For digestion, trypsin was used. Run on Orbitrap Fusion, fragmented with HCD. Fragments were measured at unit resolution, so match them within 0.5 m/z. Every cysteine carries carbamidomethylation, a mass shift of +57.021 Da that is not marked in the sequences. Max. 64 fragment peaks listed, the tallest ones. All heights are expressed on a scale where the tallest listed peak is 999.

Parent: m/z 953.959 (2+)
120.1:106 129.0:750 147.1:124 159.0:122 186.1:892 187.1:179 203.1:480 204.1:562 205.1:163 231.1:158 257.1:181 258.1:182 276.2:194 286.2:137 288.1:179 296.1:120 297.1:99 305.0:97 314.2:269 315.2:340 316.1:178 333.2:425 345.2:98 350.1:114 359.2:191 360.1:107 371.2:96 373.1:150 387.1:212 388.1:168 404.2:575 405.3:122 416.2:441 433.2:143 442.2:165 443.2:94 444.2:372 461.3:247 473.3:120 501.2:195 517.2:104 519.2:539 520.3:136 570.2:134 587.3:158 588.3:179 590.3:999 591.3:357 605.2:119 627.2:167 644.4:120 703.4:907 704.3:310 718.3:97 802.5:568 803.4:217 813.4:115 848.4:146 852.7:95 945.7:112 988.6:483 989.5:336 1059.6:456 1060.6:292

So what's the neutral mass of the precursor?
In daltons, 1905.903, from (m/z − 1.00728) × 2.

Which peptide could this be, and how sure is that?
GAGQFGSGWAWVIADAEGK
Match confidence: 99%

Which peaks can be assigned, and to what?
120.1 (immonium F), 129.0 (b2), 147.1 (y1), 159.0 (immonium W), 186.1 (b3), 204.1 (y2), 286.2 (a4), 296.1 (b4-18), 314.2 (b4), 315.2 (y3-18), 333.2 (y3), 404.2 (y4), 405.3 (y4 isotope), 433.2 (a5), 444.2 (b5-17), 461.3 (b5), 501.2 (b6-17), 519.2 (y5), 520.3 (y5 isotope), 587.3 (b7-18), 588.3 (b7-17), 590.3 (y6), 591.3 (y6 isotope), 605.2 (b7), 644.4 (b8-18), 703.4 (y7), 704.3 (y7 isotope), 802.5 (y8), 803.4 (y8 isotope), 848.4 (b9), 988.6 (y9), 989.5 (y9 isotope), 1059.6 (y10), 1060.6 (y10 isotope)

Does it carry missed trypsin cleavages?
None present.

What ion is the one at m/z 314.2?
m/z 314.2 corresponds to b4, i.e. the first 4 residues (GAGQ), charge 1+.